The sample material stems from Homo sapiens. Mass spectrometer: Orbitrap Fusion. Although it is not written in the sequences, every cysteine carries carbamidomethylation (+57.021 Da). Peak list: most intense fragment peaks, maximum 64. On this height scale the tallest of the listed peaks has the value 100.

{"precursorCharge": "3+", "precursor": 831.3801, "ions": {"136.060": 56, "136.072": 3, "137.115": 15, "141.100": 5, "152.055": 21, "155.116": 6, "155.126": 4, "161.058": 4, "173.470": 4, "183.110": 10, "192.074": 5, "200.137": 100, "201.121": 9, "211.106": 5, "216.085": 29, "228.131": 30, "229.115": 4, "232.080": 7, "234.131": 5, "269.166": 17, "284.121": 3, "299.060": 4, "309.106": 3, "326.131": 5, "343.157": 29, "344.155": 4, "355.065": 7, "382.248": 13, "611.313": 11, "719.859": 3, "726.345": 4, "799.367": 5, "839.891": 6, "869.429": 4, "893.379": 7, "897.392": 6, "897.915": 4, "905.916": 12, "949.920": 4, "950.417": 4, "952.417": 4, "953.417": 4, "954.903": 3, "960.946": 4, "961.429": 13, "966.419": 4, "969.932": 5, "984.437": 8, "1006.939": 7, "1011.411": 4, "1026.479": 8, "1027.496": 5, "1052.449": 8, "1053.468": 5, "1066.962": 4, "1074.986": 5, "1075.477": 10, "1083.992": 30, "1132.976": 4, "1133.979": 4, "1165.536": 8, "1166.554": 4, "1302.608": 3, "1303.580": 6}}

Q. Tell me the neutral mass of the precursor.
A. 2491.118 Da; that is (m/z − 1.00728) times 3.

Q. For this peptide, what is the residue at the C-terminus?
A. K = lysine.

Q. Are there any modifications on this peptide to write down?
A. Yes, this peptide carries a heavy SILAC label on K9, phosphorylation on S12 and a heavy SILAC label on K20.

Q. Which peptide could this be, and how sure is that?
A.
  NIDLQDQEK[Label:13C(6)15N(2)]HLS[Phospho]QEDNDLNK[Label:13C(6)15N(2)] [0.99]

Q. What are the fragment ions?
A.
y1 155.13
y2 269.17
y3 382.25
y5 611.31
y6 726.35
y14^2 897.39
y15^2 954.90
y17^2 1075.48
b2 228.13
b3 343.16
y1-18 137.12
y8-17 966.42
y10-98 1165.54
y11-98 1302.61
y12-98^2 719.86
y15-98^2 905.92
y17-98^2 1026.48
y17-17^2 1066.96
y18-98^2 1083.99
b2-17 211.11
b3-17 326.13
b17-98^2 1006.94
a2 200.14
int. ID-28 201.12
int. ID 229.12
b3 isotope 344.16
y10-98 isotope 1166.55

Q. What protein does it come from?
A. Coiled-coil domain-containing protein 82 (CCDC82, Q8N4S0), residues 120 to 139.

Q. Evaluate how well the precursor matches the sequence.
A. With a calculated m/z of 831.3806, the error comes to -0.6 ppm.